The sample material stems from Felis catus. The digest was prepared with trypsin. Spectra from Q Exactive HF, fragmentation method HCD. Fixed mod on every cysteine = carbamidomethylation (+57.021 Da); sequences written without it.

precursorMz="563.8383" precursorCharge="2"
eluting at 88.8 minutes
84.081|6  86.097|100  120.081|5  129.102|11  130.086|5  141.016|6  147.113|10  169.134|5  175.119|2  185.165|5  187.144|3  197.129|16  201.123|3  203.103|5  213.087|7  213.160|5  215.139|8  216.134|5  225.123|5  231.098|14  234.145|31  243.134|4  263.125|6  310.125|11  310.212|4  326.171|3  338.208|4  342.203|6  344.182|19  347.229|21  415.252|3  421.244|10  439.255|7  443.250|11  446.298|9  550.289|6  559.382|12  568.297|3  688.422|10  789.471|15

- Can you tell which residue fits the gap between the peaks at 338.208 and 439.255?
  gap=101.047; residue=threonine (T); residue mass=101.048

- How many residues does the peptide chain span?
  10 residues.

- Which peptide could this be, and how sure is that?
  [Gln->pyro-Glu]-QLITELVISK
How sure: 99%

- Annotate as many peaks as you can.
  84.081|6 [immonium K-17]  86.097|100 [immonium L/I]  120.081|5 [unknown]  129.102|11 [y1-18]  130.086|5 [y1-17]  141.016|6 [unknown]  147.113|10 [y1]  169.134|5 [unknown]  175.119|2 [unknown]  185.165|5 [int. LV-28]  187.144|3 [int. IT-28]  197.129|16 [a2]  201.123|3 [int. IS]  203.103|5 [int. TE-28]  213.087|7 [int. TE-18]  213.160|5 [int. LV]  215.139|8 [int. IT]  216.134|5 [y2-18]  225.123|5 [b2]  231.098|14 [int. TE]  234.145|31 [y2]  243.134|4 [int. EL]  263.125|6 [unknown]  310.125|11 [unknown]  310.212|4 [a3]  326.171|3 [int. ITE-18]  338.208|4 [b3]  342.203|6 [int. ELV]  344.182|19 [int. ITE]  347.229|21 [y3]  415.252|3 [unknown]  421.244|10 [b4-18]  439.255|7 [b4]  443.250|11 [int. TELV]  446.298|9 [y4]  550.289|6 [b5-18]  559.382|12 [y5]  568.297|3 [b5]  688.422|10 [y6]  789.471|15 [y7]

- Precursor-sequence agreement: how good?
  Against the calculated m/z of 563.8395, the error is -2.2 ppm.

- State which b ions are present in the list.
  b2, b3, b4 and b5.